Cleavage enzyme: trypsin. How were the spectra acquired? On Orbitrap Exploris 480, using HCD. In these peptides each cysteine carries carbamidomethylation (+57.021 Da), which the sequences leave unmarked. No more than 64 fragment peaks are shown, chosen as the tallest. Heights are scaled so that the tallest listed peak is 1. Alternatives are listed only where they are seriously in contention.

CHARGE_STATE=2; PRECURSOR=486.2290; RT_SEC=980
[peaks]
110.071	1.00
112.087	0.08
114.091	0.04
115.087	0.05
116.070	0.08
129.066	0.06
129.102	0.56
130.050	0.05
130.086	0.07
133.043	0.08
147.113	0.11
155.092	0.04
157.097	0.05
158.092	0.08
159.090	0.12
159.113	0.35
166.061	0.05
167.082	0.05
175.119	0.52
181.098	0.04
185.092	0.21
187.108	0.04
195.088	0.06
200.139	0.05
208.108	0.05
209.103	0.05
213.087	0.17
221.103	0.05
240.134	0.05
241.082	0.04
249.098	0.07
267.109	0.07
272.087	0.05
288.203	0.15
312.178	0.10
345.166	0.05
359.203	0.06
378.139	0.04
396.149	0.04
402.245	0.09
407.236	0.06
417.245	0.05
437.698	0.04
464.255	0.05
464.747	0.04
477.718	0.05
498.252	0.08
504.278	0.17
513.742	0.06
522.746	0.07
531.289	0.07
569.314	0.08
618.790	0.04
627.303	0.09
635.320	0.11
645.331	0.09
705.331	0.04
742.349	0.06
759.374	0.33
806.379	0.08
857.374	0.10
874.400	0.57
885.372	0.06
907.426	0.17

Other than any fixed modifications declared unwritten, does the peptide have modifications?
No, none.

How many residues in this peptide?
A total of 8 residues.

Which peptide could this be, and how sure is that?
PDNNENLR
Conf.: 99%
Close rivals: none

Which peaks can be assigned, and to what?
y1 at 175.119, y2 at 288.203, y3 at 402.245, y4 at 531.289, y5 at 645.331, y6 at 759.374, y7 at 874.400, b2 at 213.087, y1-NH3 at 158.092, y6-NH3 at 742.349, y7-NH3 at 857.374, a2 at 185.092, p-NH3++ at 477.718, imm(R-NH3) at 112.087

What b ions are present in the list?
b2.

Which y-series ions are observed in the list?
y1, y2, y3, y4, y5, y6 and y7.